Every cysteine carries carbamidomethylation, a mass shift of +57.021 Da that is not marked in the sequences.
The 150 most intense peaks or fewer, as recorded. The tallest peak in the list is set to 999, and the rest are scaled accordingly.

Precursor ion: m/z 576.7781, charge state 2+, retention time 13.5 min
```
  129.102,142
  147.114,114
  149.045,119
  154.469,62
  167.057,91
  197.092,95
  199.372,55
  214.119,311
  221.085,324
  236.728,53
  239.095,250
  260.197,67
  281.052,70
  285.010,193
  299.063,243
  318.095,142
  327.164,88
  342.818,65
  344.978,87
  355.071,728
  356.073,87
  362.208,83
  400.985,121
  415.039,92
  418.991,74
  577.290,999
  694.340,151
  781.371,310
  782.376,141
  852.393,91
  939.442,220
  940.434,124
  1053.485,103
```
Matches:
- VNSASGTSSSQK [0.99]
Formula: C44H77N15O21; Backbone bonds with an ion: 6 of 11; From protein: Carboxylic ester hydrolase (JHE, Q8WSJ5); Observed mass: 1151.542 Da
What each peak is: 129.10 (y1-H2O); 147.11 (y1); 197.09 (b2-NH3); 214.12 (b2); 362.21 (y3); 694.34 (y7); 781.37 (y8); 782.38 (y8 isotope); 939.44 (y10); 1053.49 (y11)

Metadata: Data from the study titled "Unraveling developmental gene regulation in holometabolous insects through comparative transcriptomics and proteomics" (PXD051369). Sample species: Bombyx mori. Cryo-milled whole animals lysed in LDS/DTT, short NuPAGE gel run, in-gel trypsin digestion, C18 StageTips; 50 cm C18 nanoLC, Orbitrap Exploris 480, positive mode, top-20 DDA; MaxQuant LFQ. Conditions of this sample: material: whole animal; time: pupa, day 3 post-pupation; stage: pupa. Digested with trypsin. Recorded with HCD fragmentation (instrument: Orbitrap Exploris 480).